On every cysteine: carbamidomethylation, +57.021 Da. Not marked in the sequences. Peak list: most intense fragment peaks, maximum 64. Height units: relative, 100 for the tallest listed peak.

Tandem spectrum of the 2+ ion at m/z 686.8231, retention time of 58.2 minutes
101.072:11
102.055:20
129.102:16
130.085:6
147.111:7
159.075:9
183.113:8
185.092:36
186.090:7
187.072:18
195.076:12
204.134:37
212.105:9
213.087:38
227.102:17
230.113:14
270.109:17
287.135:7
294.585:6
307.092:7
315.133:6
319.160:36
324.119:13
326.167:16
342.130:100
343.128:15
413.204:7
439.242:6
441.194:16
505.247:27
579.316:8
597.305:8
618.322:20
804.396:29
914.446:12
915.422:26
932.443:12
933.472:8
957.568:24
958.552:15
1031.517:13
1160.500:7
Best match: DPEVQGELWDGK
Confidence: 99%
Modified residues: none
Formula: C60H89N15O22
Calculated mass: 1371.6307 Da
Precursor error: +0.7 ppm
Share of listed intensity explained: 74%
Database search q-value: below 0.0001
Source protein: tRNA uridine(34) hydroxylase (trhO, Q04MY5)
Location: 218-229
Species: Streptococcus pneumoniae
Precursor neutral mass: 1371.632 Da
Order not shown by the fragments: D1-P2, G6-E7
Peak assignments:
101.072:11 immonium Q
102.055:20 immonium E
129.102:16 y1-H2O
130.085:6 y1-NH3
147.111:7 y1
159.075:9 internal GE-CO
183.113:8 unassigned
185.092:36 a2
186.090:7 unassigned
187.072:18 internal GE
195.076:12 b2-H2O
204.134:37 y2
212.105:9 unassigned
213.087:38 b2
227.102:17 internal PE
230.113:14 unassigned
270.109:17 unassigned
287.135:7 unassigned
294.585:6 unassigned
307.092:7 unassigned
315.133:6 unassigned
319.160:36 y3
324.119:13 b3-H2O
326.167:16 unassigned
342.130:100 b3
343.128:15 unassigned
413.204:7 a4
439.242:6 unassigned
441.194:16 b4
505.247:27 y4
579.316:8 unassigned
597.305:8 unassigned
618.322:20 y5
804.396:29 y7
914.446:12 y8-H2O
915.422:26 y8-NH3
932.443:12 y8
933.472:8 unassigned
957.568:24 unassigned
958.552:15 unassigned
1031.517:13 y9
1160.500:7 unassigned

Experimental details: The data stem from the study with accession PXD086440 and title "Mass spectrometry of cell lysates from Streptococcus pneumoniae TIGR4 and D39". The study covers Streptococcus pneumoniae TIGR4 and Streptococcus pneumoniae D39. The peptides come from proteins digested with trypsin. Recorded on Q Exactive HF.